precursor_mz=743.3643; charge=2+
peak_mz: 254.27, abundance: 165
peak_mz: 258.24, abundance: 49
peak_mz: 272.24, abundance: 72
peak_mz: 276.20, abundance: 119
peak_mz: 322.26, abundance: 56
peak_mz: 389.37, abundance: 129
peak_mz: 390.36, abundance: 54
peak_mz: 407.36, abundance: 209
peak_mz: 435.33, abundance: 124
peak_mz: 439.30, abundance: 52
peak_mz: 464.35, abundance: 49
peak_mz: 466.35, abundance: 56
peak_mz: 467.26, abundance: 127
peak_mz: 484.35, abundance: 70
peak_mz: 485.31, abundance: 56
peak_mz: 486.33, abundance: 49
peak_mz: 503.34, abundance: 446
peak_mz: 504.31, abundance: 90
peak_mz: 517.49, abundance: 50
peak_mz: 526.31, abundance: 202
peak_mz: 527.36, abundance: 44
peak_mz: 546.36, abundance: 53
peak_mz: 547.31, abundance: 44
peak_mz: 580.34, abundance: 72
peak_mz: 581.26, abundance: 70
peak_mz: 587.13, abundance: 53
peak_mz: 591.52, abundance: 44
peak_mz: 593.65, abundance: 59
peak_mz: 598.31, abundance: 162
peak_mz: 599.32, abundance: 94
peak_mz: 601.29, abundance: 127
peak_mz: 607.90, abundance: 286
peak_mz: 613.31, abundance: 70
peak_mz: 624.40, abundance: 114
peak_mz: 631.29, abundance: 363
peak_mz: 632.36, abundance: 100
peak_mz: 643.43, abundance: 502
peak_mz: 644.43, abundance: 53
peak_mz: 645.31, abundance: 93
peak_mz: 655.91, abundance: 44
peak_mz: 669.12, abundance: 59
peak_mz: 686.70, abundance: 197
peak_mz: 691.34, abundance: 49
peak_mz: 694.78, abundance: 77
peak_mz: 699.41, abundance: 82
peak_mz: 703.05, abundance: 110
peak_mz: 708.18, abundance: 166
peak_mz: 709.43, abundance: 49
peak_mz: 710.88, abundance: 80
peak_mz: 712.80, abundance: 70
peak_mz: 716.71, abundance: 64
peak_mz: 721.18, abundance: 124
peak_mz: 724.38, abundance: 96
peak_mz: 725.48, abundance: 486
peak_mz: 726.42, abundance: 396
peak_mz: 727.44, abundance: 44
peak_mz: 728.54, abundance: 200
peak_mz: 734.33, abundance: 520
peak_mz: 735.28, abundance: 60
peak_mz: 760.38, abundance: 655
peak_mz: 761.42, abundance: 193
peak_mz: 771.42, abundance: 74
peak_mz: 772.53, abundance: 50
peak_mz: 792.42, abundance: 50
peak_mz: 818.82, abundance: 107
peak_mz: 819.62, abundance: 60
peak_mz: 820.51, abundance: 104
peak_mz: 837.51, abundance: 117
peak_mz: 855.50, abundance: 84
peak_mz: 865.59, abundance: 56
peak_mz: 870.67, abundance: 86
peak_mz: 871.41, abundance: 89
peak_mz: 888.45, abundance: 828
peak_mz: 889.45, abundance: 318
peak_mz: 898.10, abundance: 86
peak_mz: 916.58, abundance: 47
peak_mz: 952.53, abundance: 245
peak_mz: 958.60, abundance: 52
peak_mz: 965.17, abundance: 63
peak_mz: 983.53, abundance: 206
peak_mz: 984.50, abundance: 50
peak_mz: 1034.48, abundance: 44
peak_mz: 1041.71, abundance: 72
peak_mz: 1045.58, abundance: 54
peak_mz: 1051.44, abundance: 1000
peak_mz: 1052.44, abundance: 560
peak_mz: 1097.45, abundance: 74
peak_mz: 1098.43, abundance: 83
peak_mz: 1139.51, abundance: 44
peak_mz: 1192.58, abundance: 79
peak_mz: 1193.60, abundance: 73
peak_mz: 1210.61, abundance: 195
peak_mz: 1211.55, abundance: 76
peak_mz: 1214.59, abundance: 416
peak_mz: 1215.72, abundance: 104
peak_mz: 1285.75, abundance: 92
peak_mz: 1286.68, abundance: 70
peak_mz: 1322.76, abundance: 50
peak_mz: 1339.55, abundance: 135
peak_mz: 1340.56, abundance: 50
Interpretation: LSAYYQEQNIEK, very high
Modified residues: none; Formula: C66H100N16O23; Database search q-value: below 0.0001; Residues the ladder does not order: L1-S2
Fragment assignments: 254.27: b3-H2O | 258.24: y2-H2O | 272.24: b3 | 276.20: y2 | 389.37: y3 | 435.33: b4 | 503.34: y4 | 504.31: y4 iso1 | 526.31: y8++ | 580.34: b5-H2O | 598.31: b5 | 607.90: y9++ | 613.31: y5-H2O | 631.29: y5 | 632.36: y5 iso1 | 643.43: y10++ | 709.43: b6-NH3 | 734.33: parent-H2O++ | 760.38: y6 | 761.42: y6 iso1 | 855.50: b7 | 871.41: y7-NH3 | 888.45: y7 | 889.45: y7 iso1 | 983.53: b8 | 984.50: b8 iso1 | 1034.48: y8-NH3 | 1051.44: y8 | 1052.44: y8 iso1 | 1097.45: b9 | 1192.58: b10-H2O | 1210.61: b10 | 1211.55: b10 iso1 | 1214.59: y9 | 1215.72: y9 iso1 | 1285.75: y10 | 1286.68: y10 iso1 | 1339.55: b11 | 1340.56: b11 iso1

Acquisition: Organisms in this study: Bathymodiolus thermophilus and Bathymodiolus azoricus. Proteins were digested with trypsin. Fragment tolerance: 0.5 m/z.